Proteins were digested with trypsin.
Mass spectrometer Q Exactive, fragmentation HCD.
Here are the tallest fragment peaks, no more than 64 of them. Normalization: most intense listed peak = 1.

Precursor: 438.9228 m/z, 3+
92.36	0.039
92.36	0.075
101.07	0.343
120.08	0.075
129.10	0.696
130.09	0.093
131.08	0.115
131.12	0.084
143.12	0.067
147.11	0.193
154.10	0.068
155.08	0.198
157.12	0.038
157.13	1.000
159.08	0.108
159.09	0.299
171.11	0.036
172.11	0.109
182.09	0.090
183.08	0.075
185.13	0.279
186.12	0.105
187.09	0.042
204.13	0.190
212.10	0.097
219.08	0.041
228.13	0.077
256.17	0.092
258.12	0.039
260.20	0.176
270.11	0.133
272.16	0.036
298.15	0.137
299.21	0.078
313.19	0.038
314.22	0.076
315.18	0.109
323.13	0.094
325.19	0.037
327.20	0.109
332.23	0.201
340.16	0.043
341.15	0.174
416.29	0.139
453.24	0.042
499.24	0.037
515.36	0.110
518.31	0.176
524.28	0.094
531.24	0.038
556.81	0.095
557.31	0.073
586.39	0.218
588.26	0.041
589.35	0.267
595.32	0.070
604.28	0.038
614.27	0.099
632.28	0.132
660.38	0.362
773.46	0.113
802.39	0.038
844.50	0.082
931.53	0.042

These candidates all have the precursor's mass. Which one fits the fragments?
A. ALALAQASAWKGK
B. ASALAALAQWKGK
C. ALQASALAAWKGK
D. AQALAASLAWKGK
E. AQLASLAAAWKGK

Answer: C
Totals of matched b and y ions: 7 for A, 5 for B, 11 for C, 6 for D and 9 for E.

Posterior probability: 0.99
Assigned peaks: y1+ 147.11, y2+ 204.13, y3+ 332.23, y4+ 518.31, y5+ 589.35, y6+ 660.38, y7+ 773.46, y8+ 844.50, y9+ 931.53, b2+ 185.13, b3+ 313.19, y1-H2O+ 129.10, y1-NH3+ 130.09, y2-H2O+ 186.12, y3-H2O+ 314.22, y11-H2O++ 556.81, y11-NH3++ 557.31, b5-H2O+ 453.24, b6-H2O+ 524.28, a2+ 157.13, internal AS-CO 131.08, internal AS 159.08, internal ALA 256.17, internal AW 258.12, internal SAL 272.16, internal WK 315.18, internal ALAA 327.20, immonium Q 101.07, immonium W 159.09
Probably co-isolated: DMRQTVAVGVIK/3 at m/z 439.58, with y2+ 260.20, y4+ 416.29, y5+ 515.36, b4+ 531.24, y6+ 586.39, b5+ 632.28, b7+ 802.39